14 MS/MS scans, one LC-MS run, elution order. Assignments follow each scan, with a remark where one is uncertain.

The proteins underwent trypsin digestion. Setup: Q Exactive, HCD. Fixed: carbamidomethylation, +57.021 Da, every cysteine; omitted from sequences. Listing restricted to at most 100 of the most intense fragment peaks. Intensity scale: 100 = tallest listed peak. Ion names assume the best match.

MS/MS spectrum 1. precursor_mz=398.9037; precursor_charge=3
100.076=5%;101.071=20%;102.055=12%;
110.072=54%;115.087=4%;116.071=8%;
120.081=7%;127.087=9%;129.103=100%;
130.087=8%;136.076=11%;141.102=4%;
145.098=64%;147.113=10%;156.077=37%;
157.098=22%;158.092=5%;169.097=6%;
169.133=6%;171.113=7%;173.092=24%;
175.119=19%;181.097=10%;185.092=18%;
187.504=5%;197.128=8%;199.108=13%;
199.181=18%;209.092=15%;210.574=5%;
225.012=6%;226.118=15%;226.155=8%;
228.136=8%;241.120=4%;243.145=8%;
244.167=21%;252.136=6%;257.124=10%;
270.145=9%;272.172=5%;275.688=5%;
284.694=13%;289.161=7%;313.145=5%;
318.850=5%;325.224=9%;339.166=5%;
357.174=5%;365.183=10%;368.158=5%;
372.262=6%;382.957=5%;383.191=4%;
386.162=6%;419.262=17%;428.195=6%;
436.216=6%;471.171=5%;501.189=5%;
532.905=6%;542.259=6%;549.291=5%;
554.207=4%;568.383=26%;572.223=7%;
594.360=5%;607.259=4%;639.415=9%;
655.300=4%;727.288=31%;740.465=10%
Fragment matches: 147.113 = y1; 244.167 = y2; 372.262 = y3; 568.383 = y5; 284.694 = y5 2+; 639.415 = y6; 740.465 = y7; 419.262 = y8 2+; 173.092 = b2; 270.145 = b3; 357.174 = b4; 129.103 = y1-H2O; 130.087 = y1-NH3; 226.155 = y2-H2O; 252.136 = b3-H2O; 339.166 = b4-H2O; 436.216 = b5-H2O; 145.098 = a2; 325.224 = internal PVK; 383.191 = internal PSPT; 594.360 = internal PTAPVK
Leading candidate: TAPSPTAPVKPK via the M+1 peak 99%

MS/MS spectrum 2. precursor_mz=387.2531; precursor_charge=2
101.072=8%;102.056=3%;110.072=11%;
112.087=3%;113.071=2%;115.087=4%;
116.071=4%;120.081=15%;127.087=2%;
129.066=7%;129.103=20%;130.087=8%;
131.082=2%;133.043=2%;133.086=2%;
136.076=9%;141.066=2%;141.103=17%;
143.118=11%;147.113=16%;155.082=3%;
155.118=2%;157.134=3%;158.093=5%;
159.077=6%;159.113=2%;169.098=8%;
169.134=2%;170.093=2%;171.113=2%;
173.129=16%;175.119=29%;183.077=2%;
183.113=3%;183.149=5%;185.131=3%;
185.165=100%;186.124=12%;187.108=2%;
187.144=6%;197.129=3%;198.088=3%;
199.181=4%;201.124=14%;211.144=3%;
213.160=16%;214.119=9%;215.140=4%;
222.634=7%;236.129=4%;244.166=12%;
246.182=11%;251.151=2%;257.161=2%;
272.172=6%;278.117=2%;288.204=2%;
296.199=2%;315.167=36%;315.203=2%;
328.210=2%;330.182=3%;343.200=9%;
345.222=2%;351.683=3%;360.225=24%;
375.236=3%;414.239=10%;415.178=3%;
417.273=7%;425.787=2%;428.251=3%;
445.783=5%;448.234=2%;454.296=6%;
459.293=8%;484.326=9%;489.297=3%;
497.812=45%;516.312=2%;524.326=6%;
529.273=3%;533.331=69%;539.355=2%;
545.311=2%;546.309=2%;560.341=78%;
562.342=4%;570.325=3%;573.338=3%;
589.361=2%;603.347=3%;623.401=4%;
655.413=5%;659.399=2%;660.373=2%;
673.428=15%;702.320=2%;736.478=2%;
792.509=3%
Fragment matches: 147.113 = y1; 246.182 = y2; 360.225 = y3; 459.293 = y4; 560.341 = y5; 673.428 = y6; 213.160 = b2; 129.103 = y1-H2O; 130.087 = y1-NH3; 343.200 = y3-NH3; 655.413 = y6-H2O; 328.210 = y6-H2O 2+; 296.199 = b3-H2O; 185.165 = a2; 315.167 = internal TVN; 414.239 = internal TVNV; 428.251 = internal ITVN
Leading candidate: VITVNVK via the M+1 peak 99%

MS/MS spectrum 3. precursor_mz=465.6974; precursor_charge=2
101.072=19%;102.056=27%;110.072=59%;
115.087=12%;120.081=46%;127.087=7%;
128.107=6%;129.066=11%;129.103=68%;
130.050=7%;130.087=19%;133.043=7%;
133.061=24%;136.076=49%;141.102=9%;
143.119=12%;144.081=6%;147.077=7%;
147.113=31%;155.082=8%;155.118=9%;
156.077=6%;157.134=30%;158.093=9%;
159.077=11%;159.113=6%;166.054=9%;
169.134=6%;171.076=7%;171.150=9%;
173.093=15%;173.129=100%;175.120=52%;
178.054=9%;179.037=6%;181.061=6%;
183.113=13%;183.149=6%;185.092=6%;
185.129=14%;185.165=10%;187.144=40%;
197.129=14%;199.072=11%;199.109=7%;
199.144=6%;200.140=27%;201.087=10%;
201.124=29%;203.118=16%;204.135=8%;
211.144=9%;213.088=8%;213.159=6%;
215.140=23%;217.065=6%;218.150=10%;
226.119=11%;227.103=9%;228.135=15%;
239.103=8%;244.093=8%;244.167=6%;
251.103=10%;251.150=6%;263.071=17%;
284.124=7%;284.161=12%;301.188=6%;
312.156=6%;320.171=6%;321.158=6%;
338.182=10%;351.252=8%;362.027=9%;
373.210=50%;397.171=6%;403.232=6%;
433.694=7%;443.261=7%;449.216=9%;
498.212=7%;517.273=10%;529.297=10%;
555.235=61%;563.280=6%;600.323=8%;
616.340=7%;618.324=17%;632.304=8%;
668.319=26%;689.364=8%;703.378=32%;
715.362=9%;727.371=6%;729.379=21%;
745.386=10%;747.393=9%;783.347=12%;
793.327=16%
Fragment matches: 175.120 = y1; 338.182 = y2; 498.212 = y3; 555.235 = y4; 668.319 = y5; 783.347 = y6; 263.071 = b2; 158.093 = y1-NH3; 320.171 = y2-H2O; 321.158 = y2-NH3; 199.072 = b2-CH4SO; 312.156 = b3-CH4SO; 433.694 = p-CH4SO 2+; 133.043 = Imm-C(cam); 136.076 = Imm-Y
Leading candidate: M[Oxidation]DLGCYR 99%

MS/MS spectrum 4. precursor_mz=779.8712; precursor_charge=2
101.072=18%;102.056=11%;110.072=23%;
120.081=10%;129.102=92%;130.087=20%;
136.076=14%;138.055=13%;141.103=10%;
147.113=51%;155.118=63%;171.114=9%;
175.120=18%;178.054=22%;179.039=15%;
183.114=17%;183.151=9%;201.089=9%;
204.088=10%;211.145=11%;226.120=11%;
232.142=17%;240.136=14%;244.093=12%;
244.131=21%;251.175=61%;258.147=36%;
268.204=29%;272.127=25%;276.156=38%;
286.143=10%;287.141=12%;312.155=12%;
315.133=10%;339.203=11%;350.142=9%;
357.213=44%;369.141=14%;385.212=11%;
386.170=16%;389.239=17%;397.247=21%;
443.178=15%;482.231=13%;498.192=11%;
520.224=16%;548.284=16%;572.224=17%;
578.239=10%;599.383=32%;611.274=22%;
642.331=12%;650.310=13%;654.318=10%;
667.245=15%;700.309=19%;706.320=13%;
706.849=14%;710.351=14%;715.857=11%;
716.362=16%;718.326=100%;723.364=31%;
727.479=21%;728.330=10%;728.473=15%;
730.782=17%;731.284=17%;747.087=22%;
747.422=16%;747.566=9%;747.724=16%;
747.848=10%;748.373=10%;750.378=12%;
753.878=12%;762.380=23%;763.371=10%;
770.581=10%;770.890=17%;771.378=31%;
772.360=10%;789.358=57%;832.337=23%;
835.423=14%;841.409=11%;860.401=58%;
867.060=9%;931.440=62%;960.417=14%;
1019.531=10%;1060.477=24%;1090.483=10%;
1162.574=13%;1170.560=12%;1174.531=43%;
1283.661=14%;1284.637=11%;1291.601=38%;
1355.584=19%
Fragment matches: 147.113 = y1; 276.156 = y2; 520.224 = y4; 718.326 = y6; 789.358 = y7; 860.401 = y8; 931.440 = y9; 1060.477 = y10; 1174.531 = y11; 286.143 = b3; 385.212 = b4; 841.409 = b9; 129.102 = y1-H2O; 130.087 = y1-NH3; 700.309 = y6-H2O; 482.231 = b5-NH3; 611.274 = b6-NH3; 258.147 = a3; 357.213 = a4; 240.136 = internal AAP; 272.127 = internal N[Deamidated]GV; 315.133 = internal NEA; 386.170 = internal N[Deamidated]GVN; 443.178 = internal PTDE; 572.224 = internal PTDEE; 102.056 = Imm-E
Leading candidate: LN[Deamidated]GVNEAAAPTDEEK 98%

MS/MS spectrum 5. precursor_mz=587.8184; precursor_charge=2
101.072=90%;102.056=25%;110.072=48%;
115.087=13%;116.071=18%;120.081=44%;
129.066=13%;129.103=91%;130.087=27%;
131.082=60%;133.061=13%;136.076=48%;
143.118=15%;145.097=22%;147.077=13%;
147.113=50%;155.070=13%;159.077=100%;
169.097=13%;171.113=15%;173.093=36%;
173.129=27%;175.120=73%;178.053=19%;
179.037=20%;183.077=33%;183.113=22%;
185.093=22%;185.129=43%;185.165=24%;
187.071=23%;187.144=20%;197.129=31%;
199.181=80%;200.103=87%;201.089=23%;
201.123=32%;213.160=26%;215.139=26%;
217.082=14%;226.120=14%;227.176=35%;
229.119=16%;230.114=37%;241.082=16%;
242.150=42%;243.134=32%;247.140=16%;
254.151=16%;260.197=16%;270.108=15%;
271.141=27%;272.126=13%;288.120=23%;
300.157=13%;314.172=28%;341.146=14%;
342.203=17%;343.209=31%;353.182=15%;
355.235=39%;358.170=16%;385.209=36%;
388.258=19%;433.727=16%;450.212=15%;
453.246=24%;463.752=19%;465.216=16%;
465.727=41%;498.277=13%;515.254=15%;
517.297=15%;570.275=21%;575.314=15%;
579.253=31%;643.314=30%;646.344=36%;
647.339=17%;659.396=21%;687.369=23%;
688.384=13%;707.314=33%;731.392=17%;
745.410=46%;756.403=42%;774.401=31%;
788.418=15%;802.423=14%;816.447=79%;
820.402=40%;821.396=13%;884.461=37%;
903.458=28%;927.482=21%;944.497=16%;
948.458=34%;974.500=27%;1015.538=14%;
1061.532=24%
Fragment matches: 147.113 = y1; 260.197 = y2; 388.258 = y3; 517.297 = y4; 646.344 = y5; 745.410 = y6; 816.447 = y7; 944.497 = y8; 1015.538 = y9; 159.077 = b2; 230.114 = b3; 358.170 = b4; 129.103 = y1-H2O; 130.087 = y1-NH3; 927.482 = y8-NH3; 463.752 = y8-H2O 2+; 341.146 = b4-NH3; 131.082 = a2; 271.141 = internal AAQ; 300.157 = internal AVE; 101.072 = Imm-Q; 102.056 = Imm-E
Leading candidate: SAAQAVEEQIK via the M+1 peak 90%

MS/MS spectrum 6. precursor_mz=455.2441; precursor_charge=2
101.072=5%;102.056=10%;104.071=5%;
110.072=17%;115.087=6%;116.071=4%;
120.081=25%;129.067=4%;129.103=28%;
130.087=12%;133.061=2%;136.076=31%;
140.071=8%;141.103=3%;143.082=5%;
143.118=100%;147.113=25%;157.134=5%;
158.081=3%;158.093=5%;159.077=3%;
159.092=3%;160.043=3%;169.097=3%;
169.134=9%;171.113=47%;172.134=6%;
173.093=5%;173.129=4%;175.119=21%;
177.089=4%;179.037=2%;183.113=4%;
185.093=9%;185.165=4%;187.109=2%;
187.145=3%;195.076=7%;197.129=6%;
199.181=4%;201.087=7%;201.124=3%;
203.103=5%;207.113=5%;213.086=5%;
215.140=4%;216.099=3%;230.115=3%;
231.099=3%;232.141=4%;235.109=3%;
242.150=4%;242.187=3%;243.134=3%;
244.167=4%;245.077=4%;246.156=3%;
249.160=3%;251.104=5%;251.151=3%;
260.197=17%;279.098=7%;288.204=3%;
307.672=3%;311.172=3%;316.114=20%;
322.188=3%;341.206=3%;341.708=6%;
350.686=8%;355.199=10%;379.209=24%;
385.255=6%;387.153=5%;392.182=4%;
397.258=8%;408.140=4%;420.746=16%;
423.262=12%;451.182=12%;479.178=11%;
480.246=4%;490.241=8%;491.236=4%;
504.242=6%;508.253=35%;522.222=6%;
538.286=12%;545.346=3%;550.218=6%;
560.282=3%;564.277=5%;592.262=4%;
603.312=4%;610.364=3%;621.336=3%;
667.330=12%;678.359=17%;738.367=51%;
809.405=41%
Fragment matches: 147.113 = y1; 260.197 = y2; 423.262 = y3; 538.286 = y4; 667.330 = y5; 738.367 = y6; 809.405 = y7; 171.113 = b2; 242.150 = b3; 129.103 = y1-H2O; 130.087 = y1-NH3; 242.187 = y2-H2O; 143.118 = a2; 316.114 = internal AED; 387.153 = internal AAED; 392.182 = internal DYL; 408.140 = internal EDY; 479.178 = internal AEDY; 102.056 = Imm-E; 136.076 = Imm-Y
Leading candidate: VAAEDYLK via the M+1 peak 99%

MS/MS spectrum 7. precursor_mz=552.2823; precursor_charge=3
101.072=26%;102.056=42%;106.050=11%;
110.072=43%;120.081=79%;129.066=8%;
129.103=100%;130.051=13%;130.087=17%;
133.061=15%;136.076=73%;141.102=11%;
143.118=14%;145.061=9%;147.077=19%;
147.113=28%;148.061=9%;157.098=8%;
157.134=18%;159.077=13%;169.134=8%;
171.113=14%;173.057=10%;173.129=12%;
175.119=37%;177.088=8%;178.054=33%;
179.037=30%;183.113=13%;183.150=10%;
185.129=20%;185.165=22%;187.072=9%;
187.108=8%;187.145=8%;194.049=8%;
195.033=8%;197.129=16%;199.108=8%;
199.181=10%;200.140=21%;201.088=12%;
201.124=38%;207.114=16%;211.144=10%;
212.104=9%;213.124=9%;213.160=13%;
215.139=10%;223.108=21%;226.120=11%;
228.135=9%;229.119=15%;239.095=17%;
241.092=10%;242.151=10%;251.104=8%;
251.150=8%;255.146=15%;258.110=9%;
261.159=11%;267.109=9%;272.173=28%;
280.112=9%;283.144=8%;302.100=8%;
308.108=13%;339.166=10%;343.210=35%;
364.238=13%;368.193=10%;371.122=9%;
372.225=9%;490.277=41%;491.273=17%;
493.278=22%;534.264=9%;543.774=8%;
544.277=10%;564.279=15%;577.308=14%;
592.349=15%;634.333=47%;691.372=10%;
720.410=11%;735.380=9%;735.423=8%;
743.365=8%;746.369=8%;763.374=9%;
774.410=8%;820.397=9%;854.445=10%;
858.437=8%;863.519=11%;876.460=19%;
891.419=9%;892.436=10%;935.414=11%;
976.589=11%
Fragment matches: 175.119 = y1; 272.173 = y2; 343.210 = y3; 490.277 = y4; 577.308 = y5; 634.333 = y6; 763.374 = y7; 820.397 = y8; 935.414 = y9; 364.238 = b3; 493.278 = b4; 592.349 = b5; 720.410 = b6; 255.146 = y2-NH3; 199.181 = a2; 302.100 = internal N[Deamidated]GE; 101.072 = Imm-Q; 102.056 = Imm-E; 110.072 = Imm-H; 120.081 = Imm-F
Leading candidate: LLHEVQN[Deamidated]GEGSFAPR 90%

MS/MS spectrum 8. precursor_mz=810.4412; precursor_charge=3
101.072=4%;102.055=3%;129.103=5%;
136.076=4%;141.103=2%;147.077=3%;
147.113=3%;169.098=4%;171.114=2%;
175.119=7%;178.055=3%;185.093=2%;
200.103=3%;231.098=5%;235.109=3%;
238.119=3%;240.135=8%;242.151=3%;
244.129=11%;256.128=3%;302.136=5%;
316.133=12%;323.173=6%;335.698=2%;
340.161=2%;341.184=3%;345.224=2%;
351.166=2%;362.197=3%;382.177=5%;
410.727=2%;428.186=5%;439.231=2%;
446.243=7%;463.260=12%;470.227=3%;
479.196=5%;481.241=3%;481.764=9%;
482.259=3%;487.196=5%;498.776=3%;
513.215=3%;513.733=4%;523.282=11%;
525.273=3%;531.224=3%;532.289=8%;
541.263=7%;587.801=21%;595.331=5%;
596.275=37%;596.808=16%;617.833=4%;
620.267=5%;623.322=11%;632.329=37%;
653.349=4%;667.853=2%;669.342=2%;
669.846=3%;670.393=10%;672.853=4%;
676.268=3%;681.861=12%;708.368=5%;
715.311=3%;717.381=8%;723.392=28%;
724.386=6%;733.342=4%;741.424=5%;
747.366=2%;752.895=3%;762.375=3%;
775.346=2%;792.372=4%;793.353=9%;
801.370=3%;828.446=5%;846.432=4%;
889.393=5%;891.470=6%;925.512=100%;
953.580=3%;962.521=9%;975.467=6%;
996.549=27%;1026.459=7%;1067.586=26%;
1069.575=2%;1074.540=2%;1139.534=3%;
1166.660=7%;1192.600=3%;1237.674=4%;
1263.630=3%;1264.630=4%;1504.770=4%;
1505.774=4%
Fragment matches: 175.119 = y1; 345.224 = y3; 670.393 = y6; 335.698 = y6 2+; 741.424 = y7; 595.331 = b6; 723.392 = b7; 362.197 = b7 2+; 410.727 = b8 2+; 891.470 = b9; 446.243 = b9 2+; 525.273 = b11 2+; 653.349 = y6-NH3; 724.386 = y7-NH3; 101.072 = Imm-Q; 102.055 = Imm-E
Leading candidate: RQPAAAQPAGTEAVAAPVAPVEAVR via the M+2 peak 45%

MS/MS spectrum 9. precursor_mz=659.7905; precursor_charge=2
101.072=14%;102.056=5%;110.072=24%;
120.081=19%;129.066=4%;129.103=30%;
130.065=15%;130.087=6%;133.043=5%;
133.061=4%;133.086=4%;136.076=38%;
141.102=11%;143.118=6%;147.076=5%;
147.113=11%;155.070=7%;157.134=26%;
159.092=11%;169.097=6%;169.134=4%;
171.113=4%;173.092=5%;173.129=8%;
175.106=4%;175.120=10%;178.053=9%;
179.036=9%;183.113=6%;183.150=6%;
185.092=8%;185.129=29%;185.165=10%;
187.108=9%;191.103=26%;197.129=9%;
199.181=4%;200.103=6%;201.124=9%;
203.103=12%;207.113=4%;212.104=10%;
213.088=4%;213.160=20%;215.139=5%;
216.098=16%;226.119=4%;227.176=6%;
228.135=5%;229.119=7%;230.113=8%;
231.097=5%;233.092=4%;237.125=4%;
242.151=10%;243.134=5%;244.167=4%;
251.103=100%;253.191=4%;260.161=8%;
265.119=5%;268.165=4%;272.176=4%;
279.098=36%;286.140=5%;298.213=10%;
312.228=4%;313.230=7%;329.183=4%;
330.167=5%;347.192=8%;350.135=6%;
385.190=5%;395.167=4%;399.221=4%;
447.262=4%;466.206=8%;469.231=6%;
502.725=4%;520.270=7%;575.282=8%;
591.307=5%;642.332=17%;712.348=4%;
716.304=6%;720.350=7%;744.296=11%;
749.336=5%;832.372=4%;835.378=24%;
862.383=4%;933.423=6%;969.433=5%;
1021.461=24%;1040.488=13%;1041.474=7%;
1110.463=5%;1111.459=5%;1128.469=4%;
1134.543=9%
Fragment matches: 191.103 = y2; 575.282 = y5; 712.348 = y6; 1040.488 = y9; 279.098 = b2; 350.135 = b3; 744.296 = b6; 1128.469 = b9; 173.092 = y2-H2O; 1110.463 = b9-H2O; 1111.459 = b9-NH3; 251.103 = a2; 716.304 = a6; 385.190 = internal PWT; 395.167 = internal QEH; 466.206 = internal AQEH; 101.072 = Imm-Q; 102.056 = Imm-E; 110.072 = Imm-H; 136.076 = Imm-Y; 159.092 = Imm-W
Leading candidate: DYAQEHPWTTA 98%

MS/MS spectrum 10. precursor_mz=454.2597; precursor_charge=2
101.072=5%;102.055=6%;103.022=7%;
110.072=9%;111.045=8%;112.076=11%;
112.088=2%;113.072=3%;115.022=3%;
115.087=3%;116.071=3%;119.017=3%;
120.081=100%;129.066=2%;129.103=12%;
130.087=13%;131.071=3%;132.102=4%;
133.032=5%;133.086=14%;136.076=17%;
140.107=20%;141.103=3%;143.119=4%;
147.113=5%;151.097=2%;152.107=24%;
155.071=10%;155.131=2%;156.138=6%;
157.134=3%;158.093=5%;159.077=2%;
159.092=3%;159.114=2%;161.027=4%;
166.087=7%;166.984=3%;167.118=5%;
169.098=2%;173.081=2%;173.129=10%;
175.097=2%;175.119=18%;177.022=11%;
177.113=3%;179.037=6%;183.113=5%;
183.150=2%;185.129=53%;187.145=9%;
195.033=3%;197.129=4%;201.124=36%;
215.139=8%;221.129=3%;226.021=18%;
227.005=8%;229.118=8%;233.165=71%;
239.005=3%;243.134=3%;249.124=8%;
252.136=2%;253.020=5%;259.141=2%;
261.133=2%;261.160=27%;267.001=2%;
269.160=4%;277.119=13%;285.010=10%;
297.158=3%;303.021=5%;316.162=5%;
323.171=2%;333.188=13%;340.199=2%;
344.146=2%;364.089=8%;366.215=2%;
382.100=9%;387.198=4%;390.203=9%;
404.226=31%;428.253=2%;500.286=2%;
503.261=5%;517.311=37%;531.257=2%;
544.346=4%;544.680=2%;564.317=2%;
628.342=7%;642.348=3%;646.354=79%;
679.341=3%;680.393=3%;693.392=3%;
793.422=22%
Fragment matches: 175.119 = y1; 333.188 = y3; 404.226 = y4; 517.311 = y5; 646.354 = y6; 793.422 = y7; 261.160 = b2; 390.203 = b3; 158.093 = y1-NH3; 259.141 = y2-NH3; 316.162 = y3-NH3; 387.198 = y4-NH3; 500.286 = y5-NH3; 628.342 = y6-H2O; 233.165 = a2; 101.072 = internal AG-CO; 129.066 = internal AG; 157.134 = internal LA-CO; 159.077 = internal GT; 185.129 = internal LA; 215.139 = internal EL-CO; 243.134 = internal EL; 249.124 = internal FE-CO; 277.119 = internal FE; 102.055 = Imm-E; 112.088 = Imm-R-NH3; 120.081 = Imm-F
Leading candidate: LFELAGTR via the M+1 peak 99%

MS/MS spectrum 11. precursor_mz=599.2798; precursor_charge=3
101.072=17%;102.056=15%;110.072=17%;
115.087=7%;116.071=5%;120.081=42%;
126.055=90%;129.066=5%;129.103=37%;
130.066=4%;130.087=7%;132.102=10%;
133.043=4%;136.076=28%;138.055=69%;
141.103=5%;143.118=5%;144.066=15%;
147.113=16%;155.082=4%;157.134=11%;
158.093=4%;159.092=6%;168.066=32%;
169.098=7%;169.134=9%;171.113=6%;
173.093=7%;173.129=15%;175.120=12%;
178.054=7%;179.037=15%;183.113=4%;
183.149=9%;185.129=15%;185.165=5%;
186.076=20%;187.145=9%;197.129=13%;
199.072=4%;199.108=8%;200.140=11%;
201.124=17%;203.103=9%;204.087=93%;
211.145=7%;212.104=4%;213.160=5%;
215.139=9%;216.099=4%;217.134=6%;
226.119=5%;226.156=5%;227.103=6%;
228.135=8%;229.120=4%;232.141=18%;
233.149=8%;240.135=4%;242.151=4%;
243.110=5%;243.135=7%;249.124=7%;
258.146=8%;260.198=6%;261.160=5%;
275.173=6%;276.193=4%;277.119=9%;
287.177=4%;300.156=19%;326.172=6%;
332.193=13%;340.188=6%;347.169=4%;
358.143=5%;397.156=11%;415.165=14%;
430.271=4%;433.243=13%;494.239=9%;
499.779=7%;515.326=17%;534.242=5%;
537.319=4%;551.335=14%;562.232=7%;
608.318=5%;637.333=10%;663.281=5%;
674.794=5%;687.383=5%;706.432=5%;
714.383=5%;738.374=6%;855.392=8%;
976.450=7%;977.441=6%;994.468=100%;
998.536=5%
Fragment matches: 175.120 = y1; 232.141 = y2; 347.169 = y3; 494.239 = y4; 185.129 = b2; 300.156 = b3; 158.093 = y1-NH3; 157.134 = a2; 101.072 = Imm-Q; 102.056 = Imm-E; 120.081 = Imm-F
Leading candidate: LADMPESGQMQLFDGR via the M+1 peak 55%

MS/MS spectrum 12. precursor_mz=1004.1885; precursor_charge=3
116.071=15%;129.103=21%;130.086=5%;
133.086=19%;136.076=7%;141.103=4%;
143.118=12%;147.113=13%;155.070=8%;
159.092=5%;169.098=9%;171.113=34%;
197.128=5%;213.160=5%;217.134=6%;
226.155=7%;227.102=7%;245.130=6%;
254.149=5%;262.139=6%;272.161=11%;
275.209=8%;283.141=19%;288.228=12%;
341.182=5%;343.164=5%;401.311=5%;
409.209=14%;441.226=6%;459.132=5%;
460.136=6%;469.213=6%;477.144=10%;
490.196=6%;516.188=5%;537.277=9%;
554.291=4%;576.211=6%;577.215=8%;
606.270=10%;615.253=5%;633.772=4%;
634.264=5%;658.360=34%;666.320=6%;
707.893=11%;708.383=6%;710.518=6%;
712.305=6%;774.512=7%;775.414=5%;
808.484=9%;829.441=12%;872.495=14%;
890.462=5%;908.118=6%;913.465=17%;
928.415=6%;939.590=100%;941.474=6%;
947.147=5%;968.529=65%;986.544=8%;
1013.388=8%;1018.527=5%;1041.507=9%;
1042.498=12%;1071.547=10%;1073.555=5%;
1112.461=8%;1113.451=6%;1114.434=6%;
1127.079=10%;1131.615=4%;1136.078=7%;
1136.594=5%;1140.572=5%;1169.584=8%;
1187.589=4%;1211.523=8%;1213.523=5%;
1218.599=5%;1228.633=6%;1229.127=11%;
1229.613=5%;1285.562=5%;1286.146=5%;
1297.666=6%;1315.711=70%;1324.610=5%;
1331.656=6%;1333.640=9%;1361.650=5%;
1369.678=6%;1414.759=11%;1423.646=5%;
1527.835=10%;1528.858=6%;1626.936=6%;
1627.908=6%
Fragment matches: 147.113 = y1; 275.209 = y2; 775.414 = y6; 890.462 = y7; 1018.527 = y8; 1131.615 = y9; 1315.711 = y11; 658.360 = y11 2+; 1414.759 = y12; 707.893 = y12 2+; 1527.835 = y13; 1626.936 = y14; 1071.547 = y19 2+; 1136.078 = y20 2+; 1229.127 = y21 2+; 1286.146 = y22 2+; 171.113 = b2; 272.161 = b3; 554.291 = b6; 129.103 = y1-H2O; 130.086 = y1-NH3; 1127.079 = y20-H2O 2+; 1361.650 = y24-NH3 2+; 254.149 = b3-H2O; 537.277 = b6-NH3; 143.118 = a2; 283.141 = internal PAN; 341.182 = internal ATPA; 159.092 = Imm-W
Leading candidate: VATPANWQ[Deamidated]DGDEVVIVPSLKDEEEIKK 55%; or VATPANWQDGDEVVIVPSLKDEEEIKK via the M+1 peak 25%; or VATPAN[Deamidated]WQDGDEVVIVPSLKDEEEIKK 15%

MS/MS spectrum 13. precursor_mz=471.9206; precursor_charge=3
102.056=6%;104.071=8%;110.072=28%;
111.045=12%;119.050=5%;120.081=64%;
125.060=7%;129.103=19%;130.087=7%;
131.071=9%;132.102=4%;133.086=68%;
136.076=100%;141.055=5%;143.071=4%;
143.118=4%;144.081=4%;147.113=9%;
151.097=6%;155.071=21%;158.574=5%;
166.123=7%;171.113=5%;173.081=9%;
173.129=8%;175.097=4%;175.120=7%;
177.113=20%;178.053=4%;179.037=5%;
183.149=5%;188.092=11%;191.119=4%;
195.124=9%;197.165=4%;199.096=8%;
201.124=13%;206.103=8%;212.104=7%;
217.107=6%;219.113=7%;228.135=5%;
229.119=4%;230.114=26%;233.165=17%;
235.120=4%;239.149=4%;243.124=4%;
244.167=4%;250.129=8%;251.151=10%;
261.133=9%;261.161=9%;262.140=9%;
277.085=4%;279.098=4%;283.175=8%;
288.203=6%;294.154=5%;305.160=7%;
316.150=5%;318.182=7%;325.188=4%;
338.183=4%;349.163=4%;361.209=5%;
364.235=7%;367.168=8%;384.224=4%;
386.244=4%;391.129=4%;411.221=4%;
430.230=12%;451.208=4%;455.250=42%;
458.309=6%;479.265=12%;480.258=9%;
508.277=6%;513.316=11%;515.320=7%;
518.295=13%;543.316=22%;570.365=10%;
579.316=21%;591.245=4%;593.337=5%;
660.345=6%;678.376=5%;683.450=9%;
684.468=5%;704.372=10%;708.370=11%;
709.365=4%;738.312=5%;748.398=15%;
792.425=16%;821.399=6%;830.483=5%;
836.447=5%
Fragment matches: 230.114 = y2; 367.168 = y3; 480.258 = y4; 593.337 = y5; 708.370 = y6; 430.230 = b4; 543.316 = b5; 821.399 = b7; 212.104 = y2-H2O; 349.163 = y3-H2O; 515.320 = a5; 316.150 = internal SDL; 364.235 = internal LIH; 479.265 = internal DLIH; 110.072 = Imm-H; 136.076 = Imm-Y
Leading candidate: KVSDLYDLIHPN 90%

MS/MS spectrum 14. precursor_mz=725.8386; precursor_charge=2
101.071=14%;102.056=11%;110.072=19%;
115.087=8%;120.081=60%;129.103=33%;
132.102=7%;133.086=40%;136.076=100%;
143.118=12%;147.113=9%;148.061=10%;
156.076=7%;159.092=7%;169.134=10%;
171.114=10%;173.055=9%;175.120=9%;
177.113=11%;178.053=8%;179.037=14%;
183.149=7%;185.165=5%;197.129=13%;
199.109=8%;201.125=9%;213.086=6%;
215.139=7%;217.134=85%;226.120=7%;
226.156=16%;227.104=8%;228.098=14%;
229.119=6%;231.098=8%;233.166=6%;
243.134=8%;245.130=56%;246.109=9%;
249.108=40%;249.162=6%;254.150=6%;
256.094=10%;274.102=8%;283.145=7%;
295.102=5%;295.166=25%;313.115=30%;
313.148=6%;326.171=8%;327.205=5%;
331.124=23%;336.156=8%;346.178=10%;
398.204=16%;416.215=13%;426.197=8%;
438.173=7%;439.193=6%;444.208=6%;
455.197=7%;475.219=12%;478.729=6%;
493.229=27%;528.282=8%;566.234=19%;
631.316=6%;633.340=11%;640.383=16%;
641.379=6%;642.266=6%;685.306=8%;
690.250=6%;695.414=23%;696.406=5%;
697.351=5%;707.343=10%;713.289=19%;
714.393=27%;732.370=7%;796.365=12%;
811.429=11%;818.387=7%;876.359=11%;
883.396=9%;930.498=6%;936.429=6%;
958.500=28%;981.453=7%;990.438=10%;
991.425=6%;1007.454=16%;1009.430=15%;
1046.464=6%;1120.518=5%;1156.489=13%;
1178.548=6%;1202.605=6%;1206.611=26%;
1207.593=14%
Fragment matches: 132.102 = y1; 295.166 = y2; 707.343 = y5; 936.429 = y7; 1007.454 = y8; 173.055 = b2; 274.102 = b3; 331.124 = b4; 444.208 = b5; 1009.430 = b10; 1156.489 = b11; 990.438 = y8-NH3; 256.094 = b3-H2O; 313.115 = b4-H2O; 426.197 = b5-H2O; 991.425 = b10-H2O; 246.109 = a3; 416.215 = a5; 438.173 = internal ADNH; 439.193 = internal QFY; 101.071 = Imm-Q; 110.072 = Imm-H; 120.081 = Imm-F; 136.076 = Imm-Y
Leading candidate: DGTGIADNHQFYL 99%